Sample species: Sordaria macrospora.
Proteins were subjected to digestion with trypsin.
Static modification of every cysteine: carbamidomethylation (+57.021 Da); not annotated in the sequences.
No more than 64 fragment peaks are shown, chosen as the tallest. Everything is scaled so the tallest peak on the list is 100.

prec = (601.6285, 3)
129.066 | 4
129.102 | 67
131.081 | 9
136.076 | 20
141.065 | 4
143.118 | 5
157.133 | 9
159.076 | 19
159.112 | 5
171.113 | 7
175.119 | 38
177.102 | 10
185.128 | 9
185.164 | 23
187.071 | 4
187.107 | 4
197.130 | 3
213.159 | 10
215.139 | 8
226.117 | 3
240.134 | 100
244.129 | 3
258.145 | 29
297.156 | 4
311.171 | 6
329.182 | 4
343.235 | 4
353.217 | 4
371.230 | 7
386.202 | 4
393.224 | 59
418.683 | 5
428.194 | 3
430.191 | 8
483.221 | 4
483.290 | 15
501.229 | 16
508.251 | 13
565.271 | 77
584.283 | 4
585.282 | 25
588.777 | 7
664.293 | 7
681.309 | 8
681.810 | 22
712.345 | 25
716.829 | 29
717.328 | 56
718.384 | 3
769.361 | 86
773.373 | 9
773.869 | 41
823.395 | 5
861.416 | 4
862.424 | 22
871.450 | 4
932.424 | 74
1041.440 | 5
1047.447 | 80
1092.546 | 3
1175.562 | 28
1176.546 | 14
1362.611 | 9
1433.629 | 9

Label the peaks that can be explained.
  175.119 y1 +R
  393.224 y3 +AF
  508.251 y4 +D
  565.271 y5 +G
  712.345 y6 +F
  769.361 y7 +G
  932.424 y8 +Y
  1047.447 y9 +D
  681.309 y12++ +GEK
  716.829 y13++ +A
  773.373 y14++ +I
  159.076 b2 +AS
  258.145 b3 +V
  371.230 b4 +I
  871.450 b9
  141.065 b2-H2O
  240.134 b3-H2O
  353.217 b4-H2O
  131.081 a2
  343.235 a4
  129.066 internal AG
  157.133 internal IA-CO
  159.112 internal SV-CO
  185.128 internal IA
  185.164 internal VI-CO
  187.071 internal GE
  187.107 internal SV
  213.159 internal VI
  244.129 internal KD
  386.202 internal AGEK
  430.191 internal GEKD
  136.076 imm. Y

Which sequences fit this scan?
ASVIAGEKDYGFGDAFR [confident]